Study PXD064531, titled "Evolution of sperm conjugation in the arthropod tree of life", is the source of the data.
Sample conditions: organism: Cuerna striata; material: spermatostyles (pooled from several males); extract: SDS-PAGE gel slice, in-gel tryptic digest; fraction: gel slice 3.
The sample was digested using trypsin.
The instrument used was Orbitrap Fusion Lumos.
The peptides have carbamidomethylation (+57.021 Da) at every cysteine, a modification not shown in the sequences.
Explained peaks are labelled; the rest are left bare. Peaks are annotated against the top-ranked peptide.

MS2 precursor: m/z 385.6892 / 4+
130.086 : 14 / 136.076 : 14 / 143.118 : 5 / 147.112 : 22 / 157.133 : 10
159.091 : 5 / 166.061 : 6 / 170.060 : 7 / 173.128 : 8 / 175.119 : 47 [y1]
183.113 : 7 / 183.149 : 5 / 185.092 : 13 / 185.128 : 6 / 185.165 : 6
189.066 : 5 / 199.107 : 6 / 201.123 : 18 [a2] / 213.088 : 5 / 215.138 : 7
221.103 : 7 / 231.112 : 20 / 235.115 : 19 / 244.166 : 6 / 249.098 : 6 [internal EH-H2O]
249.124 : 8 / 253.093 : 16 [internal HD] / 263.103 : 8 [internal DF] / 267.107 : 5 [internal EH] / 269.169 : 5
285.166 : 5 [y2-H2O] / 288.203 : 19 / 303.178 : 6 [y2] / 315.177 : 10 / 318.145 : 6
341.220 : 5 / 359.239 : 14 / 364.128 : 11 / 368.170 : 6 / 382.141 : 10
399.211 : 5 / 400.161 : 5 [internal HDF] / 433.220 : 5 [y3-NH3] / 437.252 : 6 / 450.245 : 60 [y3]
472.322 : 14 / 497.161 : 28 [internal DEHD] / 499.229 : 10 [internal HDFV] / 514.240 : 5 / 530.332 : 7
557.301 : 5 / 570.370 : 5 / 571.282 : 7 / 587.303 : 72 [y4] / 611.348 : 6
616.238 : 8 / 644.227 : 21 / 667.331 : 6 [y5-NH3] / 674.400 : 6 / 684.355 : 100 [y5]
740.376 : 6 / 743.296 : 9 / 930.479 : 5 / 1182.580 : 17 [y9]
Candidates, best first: {"LDEHDFVPHFQR": "99%"}
Elemental formula: C70H98N20O20 | Theoretical neutral mass: 1538.7266 Da | Precursor mass error: +0.7 ppm | Cleavages seen: 6 of 11 | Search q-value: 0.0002